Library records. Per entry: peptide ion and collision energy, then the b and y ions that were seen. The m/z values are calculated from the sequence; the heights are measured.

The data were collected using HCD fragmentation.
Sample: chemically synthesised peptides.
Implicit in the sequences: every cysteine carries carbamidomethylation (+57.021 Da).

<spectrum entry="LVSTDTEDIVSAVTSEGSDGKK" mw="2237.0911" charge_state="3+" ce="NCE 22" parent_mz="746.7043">
<data>
  <pt productMz="147.113" I="0.003" annotation="y(1)"/>
  <pt productMz="213.160" I="0.205" annotation="b(2)"/>
  <pt productMz="300.192" I="0.025" annotation="b(3)"/>
  <pt productMz="746.878" I="0.506" annotation="y(15) 2+"/>
  <pt productMz="811.399" I="0.023" annotation="y(16) 2+"/>
  <pt productMz="861.384" I="0.005" annotation="b(8)"/>
  <pt productMz="861.923" I="0.050" annotation="y(17) 2+"/>
  <pt productMz="908.432" I="0.018" annotation="y(9)"/>
  <pt productMz="919.437" I="0.082" annotation="y(18) 2+"/>
  <pt productMz="969.961" I="0.099" annotation="y(19) 2+"/>
  <pt productMz="1007.500" I="0.007" annotation="y(10)"/>
  <pt productMz="1013.477" I="1.000" annotation="y(20) 2+"/>
  <pt productMz="1063.011" I="0.039" annotation="y(21) 2+"/>
  <pt productMz="1165.570" I="0.018" annotation="y(12)"/>
</data>
</spectrum>

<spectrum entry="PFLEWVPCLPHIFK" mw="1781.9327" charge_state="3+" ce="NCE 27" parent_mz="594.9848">
<data>
  <pt productMz="147.113" I="0.030" annotation="y(1)"/>
  <pt productMz="245.128" I="0.148" annotation="b(2)"/>
  <pt productMz="294.181" I="0.053" annotation="y(2)"/>
  <pt productMz="321.192" I="0.058" annotation="y(5) 2+"/>
  <pt productMz="358.213" I="0.088" annotation="b(3)"/>
  <pt productMz="377.734" I="0.010" annotation="y(6) 2+"/>
  <pt productMz="407.265" I="0.022" annotation="y(3)"/>
  <pt productMz="457.749" I="0.007" annotation="y(7) 2+"/>
  <pt productMz="487.255" I="0.180" annotation="b(4)"/>
  <pt productMz="506.276" I="1.000" annotation="y(8) 2+"/>
  <pt productMz="544.324" I="0.011" annotation="y(4)"/>
  <pt productMz="555.810" I="0.054" annotation="y(9) 2+"/>
  <pt productMz="641.377" I="0.256" annotation="y(5)"/>
  <pt productMz="648.850" I="0.019" annotation="y(10) 2+"/>
  <pt productMz="673.334" I="0.427" annotation="b(5)"/>
  <pt productMz="688.845" I="0.018" annotation="b(11) 2+"/>
  <pt productMz="713.371" I="0.018" annotation="y(11) 2+"/>
  <pt productMz="754.461" I="0.067" annotation="y(6)"/>
  <pt productMz="769.913" I="0.042" annotation="y(12) 2+"/>
  <pt productMz="772.403" I="0.229" annotation="b(6)"/>
  <pt productMz="818.921" I="0.009" annotation="b(13) 2+"/>
  <pt productMz="843.447" I="0.019" annotation="y(13) 2+"/>
  <pt productMz="914.492" I="0.065" annotation="y(7)"/>
  <pt productMz="1011.544" I="0.532" annotation="y(8)"/>
  <pt productMz="1029.486" I="0.029" annotation="b(8)"/>
  <pt productMz="1110.613" I="0.014" annotation="y(9)"/>
  <pt productMz="1142.570" I="0.007" annotation="b(9)"/>
</data>
</spectrum>

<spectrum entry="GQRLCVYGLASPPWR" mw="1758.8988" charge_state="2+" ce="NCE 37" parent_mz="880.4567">
<data>
  <pt productMz="175.119" I="1.000" annotation="y(1)"/>
  <pt productMz="186.087" I="0.390" annotation="b(2)"/>
  <pt productMz="342.188" I="0.463" annotation="b(3)"/>
  <pt productMz="361.198" I="0.042" annotation="y(2)"/>
  <pt productMz="455.272" I="0.123" annotation="b(4)"/>
  <pt productMz="458.251" I="0.178" annotation="y(3)"/>
  <pt productMz="524.274" I="0.097" annotation="b(9) 2+"/>
  <pt productMz="555.304" I="0.977" annotation="y(4)"/>
  <pt productMz="615.303" I="0.083" annotation="b(5)"/>
  <pt productMz="642.336" I="0.323" annotation="y(5)"/>
  <pt productMz="713.373" I="0.320" annotation="y(6)"/>
  <pt productMz="714.372" I="0.205" annotation="b(6)"/>
  <pt productMz="787.917" I="0.138" annotation="y(13) 2+"/>
  <pt productMz="826.457" I="0.138" annotation="y(7)"/>
  <pt productMz="877.435" I="0.132" annotation="b(7)"/>
  <pt productMz="883.478" I="0.765" annotation="y(8)"/>
  <pt productMz="934.456" I="0.297" annotation="b(8)"/>
  <pt productMz="1046.542" I="0.911" annotation="y(9)"/>
  <pt productMz="1047.540" I="0.470" annotation="b(9)"/>
  <pt productMz="1118.578" I="0.227" annotation="b(10)"/>
  <pt productMz="1145.610" I="0.402" annotation="y(10)"/>
  <pt productMz="1205.609" I="0.709" annotation="b(11)"/>
  <pt productMz="1305.641" I="0.586" annotation="y(11)"/>
  <pt productMz="1418.725" I="0.354" annotation="y(12)"/>
</data>
</spectrum>

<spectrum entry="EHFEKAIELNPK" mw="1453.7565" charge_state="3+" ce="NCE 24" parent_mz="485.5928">
<data>
  <pt productMz="147.113" I="0.036" annotation="y(1)"/>
  <pt productMz="244.166" I="0.224" annotation="y(2)"/>
  <pt productMz="267.109" I="0.274" annotation="b(2)"/>
  <pt productMz="357.213" I="0.115" annotation="y(6) 2+"/>
  <pt productMz="358.208" I="0.074" annotation="y(3)"/>
  <pt productMz="371.680" I="0.049" annotation="b(6) 2+"/>
  <pt productMz="392.732" I="0.016" annotation="y(7) 2+"/>
  <pt productMz="414.177" I="0.045" annotation="b(3)"/>
  <pt productMz="428.222" I="0.029" annotation="b(7) 2+"/>
  <pt productMz="456.779" I="0.148" annotation="y(8) 2+"/>
  <pt productMz="471.293" I="0.235" annotation="y(4)"/>
  <pt productMz="492.743" I="0.010" annotation="b(8) 2+"/>
  <pt productMz="521.301" I="0.121" annotation="y(9) 2+"/>
  <pt productMz="543.220" I="0.068" annotation="b(4)"/>
  <pt productMz="594.835" I="1.000" annotation="y(10) 2+"/>
  <pt productMz="600.335" I="0.666" annotation="y(5)"/>
  <pt productMz="606.306" I="0.038" annotation="b(10) 2+"/>
  <pt productMz="663.364" I="0.035" annotation="y(11) 2+"/>
  <pt productMz="671.315" I="0.065" annotation="b(5)"/>
  <pt productMz="713.419" I="0.312" annotation="y(6)"/>
  <pt productMz="742.352" I="0.054" annotation="b(6)"/>
  <pt productMz="784.456" I="0.184" annotation="y(7)"/>
</data>
</spectrum>